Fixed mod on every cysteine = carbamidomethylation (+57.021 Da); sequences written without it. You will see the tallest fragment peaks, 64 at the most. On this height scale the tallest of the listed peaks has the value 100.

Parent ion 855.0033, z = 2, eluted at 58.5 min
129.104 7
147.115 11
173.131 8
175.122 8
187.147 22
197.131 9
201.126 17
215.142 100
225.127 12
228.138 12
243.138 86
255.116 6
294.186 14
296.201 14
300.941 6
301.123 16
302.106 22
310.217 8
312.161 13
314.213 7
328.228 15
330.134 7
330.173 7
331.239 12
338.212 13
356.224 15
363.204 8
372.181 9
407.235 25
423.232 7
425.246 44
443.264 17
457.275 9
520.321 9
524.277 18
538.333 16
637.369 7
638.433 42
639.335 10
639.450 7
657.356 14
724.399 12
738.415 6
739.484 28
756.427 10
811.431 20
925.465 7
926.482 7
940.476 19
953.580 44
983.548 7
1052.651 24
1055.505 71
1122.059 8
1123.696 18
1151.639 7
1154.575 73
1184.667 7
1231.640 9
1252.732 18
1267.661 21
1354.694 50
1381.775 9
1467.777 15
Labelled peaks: 147.115 [y1], 331.239 [y3], 638.433 [y6], 739.484 [y7], 953.580 [y9], 1052.651 [y10], 1123.696 [y11], 1252.732 [y12], 1381.775 [y13], 215.142 [b2], 328.228 [b3], 457.275 [b4], 657.356 [b6], 756.427 [b7], 129.104 [y1-H2O], 314.213 [y3-NH3], 197.131 [b2-H2O], 310.217 [b3-H2O], 738.415 [b7-H2O], 187.147 [a2], 330.134 [internal EEA], 372.181 [internal LEE]
Possible sequences:
* TLLEEAVVDTPPIALK: 0.99
Mods: none
Formula: C78H133N17O25
Monoisotopic mass: 1707.9659 Da
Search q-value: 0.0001
Source protein: DNA mismatch repair protein MutS (mutS, A0A1D2LYB1)
Measured neutral mass: 1707.992 Da
Order taken from the database: T1-L2, V8-D9, P11-I13, A14-L15
Probably co-isolated: EIISLVDESSLTEFK [z=2] - 243.138 [b2], 294.186 [y2], 356.224 [b3], 423.232 [y3], 524.277 [y4], 637.369 [y5], 724.399 [y6], 811.431 [y7], 940.476 [y8], 1055.505 [y9], 1154.575 [y10], 1267.661 [y11], 1354.694 [y12], 1467.777 [y13]

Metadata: The sample: material: bacterial cells; medium: meat simulation medium; time: exponential growth phase. Enzyme used for proteolysis: trypsin. The mass spectrometer used was Q Exactive HF-X, with HCD as the fragmentation method.